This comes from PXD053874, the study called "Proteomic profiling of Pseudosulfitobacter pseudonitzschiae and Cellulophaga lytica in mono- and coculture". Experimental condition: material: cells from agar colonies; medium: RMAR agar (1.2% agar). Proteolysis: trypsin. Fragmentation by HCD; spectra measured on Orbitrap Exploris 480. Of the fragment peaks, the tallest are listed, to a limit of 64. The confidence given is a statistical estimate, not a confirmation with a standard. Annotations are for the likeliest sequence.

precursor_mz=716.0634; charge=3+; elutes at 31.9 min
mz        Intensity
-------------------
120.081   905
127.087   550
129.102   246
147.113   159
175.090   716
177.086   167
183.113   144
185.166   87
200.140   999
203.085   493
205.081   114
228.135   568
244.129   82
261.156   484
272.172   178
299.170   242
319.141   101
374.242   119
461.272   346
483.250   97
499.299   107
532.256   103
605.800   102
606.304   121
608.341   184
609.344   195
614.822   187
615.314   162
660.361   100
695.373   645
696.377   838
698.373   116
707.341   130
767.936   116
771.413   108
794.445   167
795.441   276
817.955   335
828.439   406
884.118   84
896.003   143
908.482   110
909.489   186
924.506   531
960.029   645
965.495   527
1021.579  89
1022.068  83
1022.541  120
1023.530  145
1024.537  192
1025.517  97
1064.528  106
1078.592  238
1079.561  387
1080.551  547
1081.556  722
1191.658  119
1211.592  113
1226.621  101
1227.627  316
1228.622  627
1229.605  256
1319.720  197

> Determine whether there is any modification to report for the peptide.
No modification to report.

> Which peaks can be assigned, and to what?
499.299 y5, 771.413 y8 +SAN, 828.439 y9 +G, 965.495 y10 +H, 483.250 y10^2+, 1191.658 y12 +LL, 1319.720 y13 +Q, 660.361 y13^2+, 817.955 y16^2+ +TTI, 896.003 y18^2+ +GV, 924.506 y19^2+ +G, 960.029 y20^2+ +A, 228.135 b2 +NL, 299.170 b3 +A, 696.377 b8-H2O, 200.140 a2

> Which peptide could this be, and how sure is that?
#1 NLAGGVTTIQLLHGSANPIGGR | 0.99
Probable co-eluting peptide: AMFGNNVSFSINK/2 at m/z 714.85, with 147.113 y1, 203.085 b2, 261.156 y2, 374.242 y3, 461.272 y4, 608.341 y5, 695.373 y6, 794.445 y7, 908.482 y8, 1226.621 y11